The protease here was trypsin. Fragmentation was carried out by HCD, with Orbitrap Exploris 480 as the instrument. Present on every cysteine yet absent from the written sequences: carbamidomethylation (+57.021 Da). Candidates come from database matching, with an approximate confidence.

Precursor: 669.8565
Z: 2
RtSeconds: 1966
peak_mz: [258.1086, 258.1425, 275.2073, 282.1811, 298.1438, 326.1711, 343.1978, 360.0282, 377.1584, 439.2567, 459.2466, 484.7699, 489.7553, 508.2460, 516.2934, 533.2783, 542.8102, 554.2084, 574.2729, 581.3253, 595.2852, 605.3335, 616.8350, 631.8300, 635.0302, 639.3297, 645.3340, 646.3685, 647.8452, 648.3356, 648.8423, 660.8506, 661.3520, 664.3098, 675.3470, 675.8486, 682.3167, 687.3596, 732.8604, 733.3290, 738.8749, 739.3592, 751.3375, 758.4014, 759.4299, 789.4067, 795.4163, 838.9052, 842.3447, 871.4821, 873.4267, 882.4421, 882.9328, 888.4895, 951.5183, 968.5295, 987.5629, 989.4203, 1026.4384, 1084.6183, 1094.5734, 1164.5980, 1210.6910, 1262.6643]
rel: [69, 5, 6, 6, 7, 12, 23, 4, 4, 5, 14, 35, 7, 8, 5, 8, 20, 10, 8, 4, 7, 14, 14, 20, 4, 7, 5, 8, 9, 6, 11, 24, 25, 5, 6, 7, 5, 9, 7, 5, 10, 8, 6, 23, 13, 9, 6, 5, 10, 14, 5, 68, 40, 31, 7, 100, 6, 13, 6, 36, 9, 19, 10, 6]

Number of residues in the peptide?
12 residues.

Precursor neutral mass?
1337.698 Da. Working: subtract the proton mass 1.00728 from the m/z, then multiply by 2.

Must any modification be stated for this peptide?
No, none to report.

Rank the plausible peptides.
AADIPLAIDHFR (fairly high, 90%)

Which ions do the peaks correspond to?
{"459.2466": "y3", "574.2729": "y4", "687.3596": "y5", "758.4014": "y6", "871.4821": "y7", "968.5295": "y8", "484.7699": "y8^2+", "258.1086": "b3", "581.3253": "b6", "1164.5980": "b11", "951.5183": "y8-NH3", "660.8506": "precursor-H2O^2+", "661.3520": "precursor-NH3^2+", "282.1811": "internal PLA", "326.1711": "internal DIP", "439.2567": "internal DIPL"}

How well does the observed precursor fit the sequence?
Calculated m/z 669.8619 implies an error of -8.0 ppm.

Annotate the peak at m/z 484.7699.
m/z 484.7699 is identified as y8^2+, representing the last 8 residues (PLAIDHFR), charge 2+.